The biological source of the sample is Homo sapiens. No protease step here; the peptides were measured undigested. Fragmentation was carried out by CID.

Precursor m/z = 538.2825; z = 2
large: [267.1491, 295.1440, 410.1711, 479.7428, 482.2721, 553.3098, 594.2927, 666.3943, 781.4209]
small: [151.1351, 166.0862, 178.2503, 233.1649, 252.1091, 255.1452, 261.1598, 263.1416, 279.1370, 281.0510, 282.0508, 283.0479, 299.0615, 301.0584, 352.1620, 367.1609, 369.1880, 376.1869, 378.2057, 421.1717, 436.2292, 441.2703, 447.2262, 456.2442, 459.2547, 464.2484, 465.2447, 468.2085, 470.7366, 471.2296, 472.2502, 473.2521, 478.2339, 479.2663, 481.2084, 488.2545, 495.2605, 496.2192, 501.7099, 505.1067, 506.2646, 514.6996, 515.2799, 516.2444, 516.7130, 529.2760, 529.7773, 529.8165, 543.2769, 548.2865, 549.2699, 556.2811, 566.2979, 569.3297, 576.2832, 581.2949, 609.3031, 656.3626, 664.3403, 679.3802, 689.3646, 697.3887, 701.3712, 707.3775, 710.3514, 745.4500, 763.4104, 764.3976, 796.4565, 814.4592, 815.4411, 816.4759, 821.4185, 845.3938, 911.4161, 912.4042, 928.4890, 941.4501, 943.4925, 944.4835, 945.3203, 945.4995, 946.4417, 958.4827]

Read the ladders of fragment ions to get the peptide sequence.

The precursor appears at m/z 538.2825 with charge 2+; its neutral mass is 1074.550 Da.

y ladder as read from the C-terminus, with water plus a proton (19.018) as the base:
y2 255.1452: +236.1274 = a gap (could be H + V, in either order)
y3 369.1880: +114.0428 = N
y4 482.2721: +113.0841 = L/I
y5 553.3098: +71.0377 = A
y6 666.3943: +113.0845 = L/I
y7 781.4209: +115.0266 = D
y8 928.4890: +147.0681 = F
What is left from the last y ion to MH+: 147.07 = F

b series, N-terminal end first, starting from the mass of a proton (1.007):
b2 295.1440: +294.1367 = possibly F + F
b3 410.1711: +115.0271 = D
b5 594.2927: +184.1216 = a gap (could be A + L/I, in either order)
b6 707.3775: +113.0848 = L/I
b7 821.4185: +114.0410 = N
b8 958.4827: +137.0642 = H
Subtract the last b ion from the whole peptide (MH+, less water): 99.06 = V

Peptide match FFDLALNHV; calc. mass 1074.550 Da. These steps cannot tell L from I.

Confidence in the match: very strong
Interpreted peaks:
int NH 252.1091
y2 255.1452
a2 267.1491
b2 295.1440
y3-NH3 352.1620
y3 369.1880
int FDL 376.1869
b3 410.1711
int ALNH 436.2292
int FDLA 447.2262
y4-NH3 465.2447
b8-H2O 2+ 470.7366
b8-NH3 2+ 471.2296
b8 2+ 479.7428
y4 482.2721
parent-H2O 2+ 529.2760
y5 553.3098
a5 566.2979
b5-H2O 576.2832
b5 594.2927
y6 666.3943
a6 679.3802
b6-H2O 689.3646
b6 707.3775
y7-H2O 763.4104
y7-NH3 764.3976
y7 781.4209
b7 821.4185
y8 928.4890
b8-NH3 941.4501
b8 958.4827